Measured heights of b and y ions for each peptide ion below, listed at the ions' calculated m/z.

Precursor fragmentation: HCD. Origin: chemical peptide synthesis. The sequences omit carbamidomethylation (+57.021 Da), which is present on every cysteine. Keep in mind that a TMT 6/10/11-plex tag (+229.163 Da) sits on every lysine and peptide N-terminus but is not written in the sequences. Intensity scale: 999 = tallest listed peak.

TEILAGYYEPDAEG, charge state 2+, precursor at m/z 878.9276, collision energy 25
205.082 30 [y2],
276.119 50 [y3],
460.260 40 [b2],
488.199 789 [y5],
573.345 60 [b3],
617.241 50 [y6],
686.429 150 [b4],
757.466 160 [b5],
780.305 30 [y7],
814.487 170 [b6],
977.551 430 [b7],
1140.614 250 [b8],
1269.656 999 [b9]

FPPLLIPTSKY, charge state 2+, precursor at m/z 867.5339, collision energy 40
377.239 659 [b1],
412.739 20 [y5^2],
474.291 80 [b2],
539.339 80 [y2],
626.371 130 [y3],
679.418 70 [y10^2],
684.428 120 [b4],
727.419 50 [y4],
797.512 120 [b5],
824.472 999 [y5],
910.596 40 [b6],
937.556 120 [y6],
1050.640 40 [y7],
1163.724 20 [y8],
1260.776 30 [y9],
1357.829 40 [y10]

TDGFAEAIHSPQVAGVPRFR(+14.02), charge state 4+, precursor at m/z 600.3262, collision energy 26
189.135 30 [y1],
446.245 40 [b2],
455.590 480 [y12^3],
493.284 80 [y13^3],
503.266 30 [b3],
516.963 150 [y14^3],
559.978 60 [y15^3],
570.835 739 [y10^2],
583.657 40 [y16^3],
586.301 490 [b9^2],
614.352 999 [y11^2],
629.817 380 [b10^2],
650.335 130 [b4],
651.687 40 [y18^3],
682.881 939 [y12^2],
721.372 110 [b5],
739.423 170 [y13^2],
742.373 30 [b12^2],
839.463 30 [y15^2],
850.414 160 [b6],
855.936 40 [b15^2],
921.452 260 [b7],
1034.536 200 [b8]

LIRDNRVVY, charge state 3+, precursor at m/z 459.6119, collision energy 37
182.081 714 [y1],
281.150 143 [y2],
306.723 321 [b3^2],
343.254 999 [b1],
364.237 749 [b4^2],
421.258 392 [b5^2],
456.338 535 [b2],
499.309 143 [b6^2],
517.791 250 [y8^2],
536.319 107 [y4],
548.843 71 [b7^2],
650.362 821 [y5],
727.466 36 [b4],
765.389 321 [y6],
841.509 178 [b5]

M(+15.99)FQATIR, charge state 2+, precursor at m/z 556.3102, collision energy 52
175.119 999 [y1],
288.203 250 [y2],
294.677 30 [y5^2],
377.206 130 [b1],
389.251 60 [y3],
524.274 30 [b2],
588.346 519 [y5],
652.333 20 [b3],
735.415 90 [y6]

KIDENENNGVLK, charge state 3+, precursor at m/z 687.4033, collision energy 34
294.218 130 [b1^2],
376.276 559 [y1],
408.273 999 [b3^2],
472.794 200 [b4^2],
489.360 769 [y2],
529.816 280 [b5^2],
587.428 110 [b1],
588.428 150 [y3],
594.337 390 [b6^2],
645.450 400 [y4],
651.359 460 [b7^2],
708.380 360 [b8^2],
736.891 420 [b9^2],
737.391 290 [y11^2],
759.493 200 [y5],
786.425 190 [b10^2],
815.539 140 [b3],
842.967 70 [b11^2],
873.536 200 [y6],
1058.625 90 [b5],
1116.621 90 [y8]

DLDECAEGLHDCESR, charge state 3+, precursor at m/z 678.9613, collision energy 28
175.119 70 [y1],
262.151 619 [y2],
345.197 50 [b1],
391.194 40 [y3],
402.159 999 [y6^2],
458.281 70 [b2],
458.701 160 [y7^2],
487.211 559 [y8^2],
551.224 320 [y4],
551.733 140 [y9^2],
573.308 390 [b3],
587.251 80 [y10^2],
666.251 609 [y5],
667.267 290 [y11^2],
685.316 310 [b10^2],
702.351 300 [b4],
731.788 110 [y12^2],
742.830 310 [b11^2],
803.310 909 [y6],
822.845 70 [b12^2],
862.381 260 [b5],
887.367 629 [b13^2],
916.394 110 [y7],
930.883 50 [b14^2],
933.419 250 [b6],
973.416 400 [y8],
1062.461 220 [b7],
1102.458 160 [y9],
1119.483 410 [b8],
1173.495 80 [y10],
1232.567 300 [b9]